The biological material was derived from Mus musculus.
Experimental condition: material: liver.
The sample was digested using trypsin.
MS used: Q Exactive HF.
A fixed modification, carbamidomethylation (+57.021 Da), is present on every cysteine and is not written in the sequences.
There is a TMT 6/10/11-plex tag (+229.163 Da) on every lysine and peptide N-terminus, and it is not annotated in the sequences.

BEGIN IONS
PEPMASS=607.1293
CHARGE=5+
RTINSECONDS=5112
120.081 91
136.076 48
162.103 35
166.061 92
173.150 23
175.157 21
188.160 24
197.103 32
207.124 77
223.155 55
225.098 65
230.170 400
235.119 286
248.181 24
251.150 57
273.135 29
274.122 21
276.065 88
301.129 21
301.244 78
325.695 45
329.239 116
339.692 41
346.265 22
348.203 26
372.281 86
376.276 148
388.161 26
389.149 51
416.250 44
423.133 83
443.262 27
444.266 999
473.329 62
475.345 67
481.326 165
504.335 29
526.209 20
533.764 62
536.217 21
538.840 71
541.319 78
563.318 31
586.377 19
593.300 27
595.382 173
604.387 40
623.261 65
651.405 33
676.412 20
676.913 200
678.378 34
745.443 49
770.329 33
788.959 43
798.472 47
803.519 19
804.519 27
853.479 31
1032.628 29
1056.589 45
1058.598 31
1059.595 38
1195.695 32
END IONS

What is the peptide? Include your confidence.
- VDPHLCDFLESHYLDKEVK: 99%

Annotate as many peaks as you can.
{"376.276": "y1+", "475.345": "y2+", "604.387": "y3+", "481.326": "y4++", "538.840": "y5++", "595.382": "y6++", "676.913": "y7++", "745.443": "y8++", "788.959": "y9++", "853.479": "y10++", "329.239": "b1+", "444.266": "b2+", "541.319": "b3+", "678.378": "b4+", "339.692": "b4++", "533.764": "b7++", "586.377": "y3-H2O+", "301.244": "a1+", "197.103": "internal-SH-CO", "207.124": "internal-PH-CO", "223.155": "internal-HL-CO", "225.098": "internal-SH", "235.119": "internal-PH", "251.150": "internal-HL", "273.135": "internal-HY-CO", "274.122": "internal-LC", "276.065": "internal-CD", "301.129": "internal-HY", "348.203": "internal-PHL", "388.161": "internal-SHY", "389.149": "internal-LCD", "423.133": "internal-CDF", "526.209": "internal-HLCD", "536.217": "internal-LCDF", "623.261": "internal-PHLCD", "770.329": "internal-PHLCDF", "120.081": "Imm-F", "136.076": "Imm-Y", "230.170": "intact tag"}

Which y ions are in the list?
y1, y2, y3, y4, y5, y6, y7, y8, y9 and y10.

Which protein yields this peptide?
Ferritin (Q3THE6), residues 122 to 140.

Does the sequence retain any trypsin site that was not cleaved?
Yes, 1; the enzyme did not cut after K16.

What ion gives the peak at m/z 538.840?
m/z 538.840 is labelled y5++, which refers to the last 5 residues (DKEVK), charge 2+.